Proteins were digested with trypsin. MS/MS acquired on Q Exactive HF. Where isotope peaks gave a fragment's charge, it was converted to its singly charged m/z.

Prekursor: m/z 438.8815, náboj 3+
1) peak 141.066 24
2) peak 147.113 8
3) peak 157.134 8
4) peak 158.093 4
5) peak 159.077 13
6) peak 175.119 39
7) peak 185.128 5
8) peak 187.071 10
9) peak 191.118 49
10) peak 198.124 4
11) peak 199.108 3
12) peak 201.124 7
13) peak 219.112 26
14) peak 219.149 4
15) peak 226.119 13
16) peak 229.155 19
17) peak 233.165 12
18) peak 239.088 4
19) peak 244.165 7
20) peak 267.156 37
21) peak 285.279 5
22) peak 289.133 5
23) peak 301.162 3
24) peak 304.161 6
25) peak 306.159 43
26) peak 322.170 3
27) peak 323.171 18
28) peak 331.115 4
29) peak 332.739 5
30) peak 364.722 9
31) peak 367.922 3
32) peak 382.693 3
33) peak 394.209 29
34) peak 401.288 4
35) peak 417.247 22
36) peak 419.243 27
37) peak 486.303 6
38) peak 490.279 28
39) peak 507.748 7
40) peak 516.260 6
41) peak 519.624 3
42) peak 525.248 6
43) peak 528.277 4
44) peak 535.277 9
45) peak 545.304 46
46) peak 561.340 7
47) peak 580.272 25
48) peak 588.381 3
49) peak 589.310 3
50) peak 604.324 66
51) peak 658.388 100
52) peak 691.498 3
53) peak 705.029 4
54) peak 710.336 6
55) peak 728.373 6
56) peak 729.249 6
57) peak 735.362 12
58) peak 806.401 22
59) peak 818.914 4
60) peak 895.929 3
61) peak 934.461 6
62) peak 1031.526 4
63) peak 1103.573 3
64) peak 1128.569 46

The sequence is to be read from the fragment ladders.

The precursor at m/z 438.8815, charge 3+, has a neutral mass of 1313.623 Da.

y-ion ladder, read starting at the C-terminus, from H2O plus a proton (19.018):
y1 175.119: +156.101 = R
y2 306.159: +131.040 = M
y3 419.243: +113.084 = L/I
y4 490.279: +71.036 = A
y5 604.324: +114.045 = N
y6 735.362: +131.038 = M
y7 806.401: +71.039 = A
y8 934.461: +128.060 = Q
y10 1128.569: +194.108 = tentatively P + P
Last y -> MH+ (whole peptide): 186.06 = tentatively W, or A + D, or E + G, order unknown

With a proton (1.007) as the starting point, the b ladder from the N-terminus reads:
b? 187.071: +186.064 = tentatively W, or A + D, or E + G, order unknown
b? 580.272: +393.201 = a gap that this step does not resolve

Partial sequence: [gap 186.064][gap 194.108]QAMNALMR. Any L could be I.

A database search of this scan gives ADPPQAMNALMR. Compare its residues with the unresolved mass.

AD accounts for the 186.064 gap (calc. 186.064).
PP accounts for the 194.108 gap (calc. 194.106).
Calculated mass 1313.622 Da; observed 1313.623 Da.

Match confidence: almost certain, 99%
Assigned peaks: {"175.12": "y_1", "306.16": "y_2", "419.24": "y_3", "490.28": "y_4", "604.32": "y_5", "735.36": "y_6", "806.40": "y_7", "934.46": "y_8", "516.26": "y_9++", "1128.57": "y_10", "187.07": "b_2", "580.27": "b_6", "158.09": "y_1-NH3", "289.13": "y_2-NH3", "507.75": "y_9-NH3++", "159.08": "a_2", "323.17": "internal PPQ", "394.21": "internal PPQA", "525.25": "internal PPQAM"}